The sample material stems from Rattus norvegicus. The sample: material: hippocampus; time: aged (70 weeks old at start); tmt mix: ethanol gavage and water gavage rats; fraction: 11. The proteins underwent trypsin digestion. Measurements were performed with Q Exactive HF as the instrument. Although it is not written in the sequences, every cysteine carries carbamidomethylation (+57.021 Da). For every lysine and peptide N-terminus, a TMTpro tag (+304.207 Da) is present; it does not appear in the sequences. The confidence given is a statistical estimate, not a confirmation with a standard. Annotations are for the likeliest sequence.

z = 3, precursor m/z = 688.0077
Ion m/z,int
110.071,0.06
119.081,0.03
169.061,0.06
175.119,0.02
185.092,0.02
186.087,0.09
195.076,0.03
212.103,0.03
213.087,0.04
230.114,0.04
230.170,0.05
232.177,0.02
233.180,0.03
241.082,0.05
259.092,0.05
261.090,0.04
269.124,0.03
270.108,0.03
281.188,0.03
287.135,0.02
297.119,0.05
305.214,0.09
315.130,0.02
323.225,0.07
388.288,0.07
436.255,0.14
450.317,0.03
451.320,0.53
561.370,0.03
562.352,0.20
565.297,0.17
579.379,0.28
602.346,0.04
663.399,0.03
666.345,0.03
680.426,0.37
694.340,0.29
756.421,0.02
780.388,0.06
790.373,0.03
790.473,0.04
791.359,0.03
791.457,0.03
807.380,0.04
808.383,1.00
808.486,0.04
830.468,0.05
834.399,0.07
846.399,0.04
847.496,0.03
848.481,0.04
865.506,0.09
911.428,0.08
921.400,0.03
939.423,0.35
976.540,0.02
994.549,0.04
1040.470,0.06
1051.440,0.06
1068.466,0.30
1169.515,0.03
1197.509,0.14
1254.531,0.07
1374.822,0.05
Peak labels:
451.32  y1 +K
579.38  y2 +Q
680.43  y3 +T
808.49  y4 +Q
865.51  y5 +G
994.55  y6 +E
436.26  b1 +M
565.30  b2 +E
694.34  b3 +E
808.38  b4 +N
939.42  b5 +M
1068.47  b6 +E
1197.51  b7 +E
1254.53  b8 +G
561.37  y2-18
562.35  y2-17
663.40  y3-17
790.47  y4-18
791.46  y4-17
847.50  y5-18
848.48  y5-17
976.54  y6-18
790.37  b4-18
791.36  b4-17
1051.44  b6-17
666.35  a3
780.39  a4
911.43  a5
1040.47  a6
1169.52  a7
186.09  internal GQ
212.10  internal QT-18
230.11  internal QT
241.08  internal EE-18
259.09  internal EE
261.09  internal ME
269.12  internal GQT-18
287.14  internal GQT
297.12  internal EGQ-18
315.13  internal EGQ
305.21  whole tag
Top candidate: MEENMEEGQTQK (0.99)
Chemical formula: C72[13C]14H142N18[15N]4O31S2
Monoisotopic mass: 2061.0004 Da
Taxon: Rattus norvegicus
Measured neutral mass: 2061.001 Da